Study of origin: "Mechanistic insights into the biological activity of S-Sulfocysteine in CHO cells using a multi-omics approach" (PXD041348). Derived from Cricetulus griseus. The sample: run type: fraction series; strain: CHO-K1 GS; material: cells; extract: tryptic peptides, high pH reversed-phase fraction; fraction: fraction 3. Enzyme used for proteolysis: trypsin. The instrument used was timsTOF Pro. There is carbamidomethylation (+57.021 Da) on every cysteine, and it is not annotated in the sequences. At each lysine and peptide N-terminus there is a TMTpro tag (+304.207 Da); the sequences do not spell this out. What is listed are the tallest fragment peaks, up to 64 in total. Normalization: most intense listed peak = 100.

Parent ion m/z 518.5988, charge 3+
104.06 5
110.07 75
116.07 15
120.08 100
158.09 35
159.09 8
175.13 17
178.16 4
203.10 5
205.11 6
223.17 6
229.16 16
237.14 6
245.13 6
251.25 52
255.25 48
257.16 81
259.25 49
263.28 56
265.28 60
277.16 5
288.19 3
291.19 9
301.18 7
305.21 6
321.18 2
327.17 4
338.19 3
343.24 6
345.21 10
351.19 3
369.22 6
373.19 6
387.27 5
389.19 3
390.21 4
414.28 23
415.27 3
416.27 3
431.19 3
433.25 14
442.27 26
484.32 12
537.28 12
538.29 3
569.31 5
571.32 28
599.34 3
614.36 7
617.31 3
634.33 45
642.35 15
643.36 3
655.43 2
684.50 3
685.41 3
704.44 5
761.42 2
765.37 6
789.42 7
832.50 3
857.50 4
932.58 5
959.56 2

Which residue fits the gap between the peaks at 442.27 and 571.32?
The residue mass of glutamate (E) is 129.04, which matches the gap of 129.05.

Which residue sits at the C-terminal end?
R, that is, arginine.

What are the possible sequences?
- HEAFMPFSAGR (prob. 99%)

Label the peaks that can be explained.
mz,ion
120.08,imm. F
110.07,imm. H
634.33,y6
158.09,y1-NH3
571.32,b2
442.27,b1
414.28,a1
642.35,b3
537.28,y5
614.36,a3
789.42,b4
373.19,y4-NH3
305.21,whole tag
765.37,y7
245.13,int. PF
277.16,b2-H2O++
104.06,imm. M
390.21,y4
617.31,y6-NH3

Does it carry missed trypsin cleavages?
None were missed.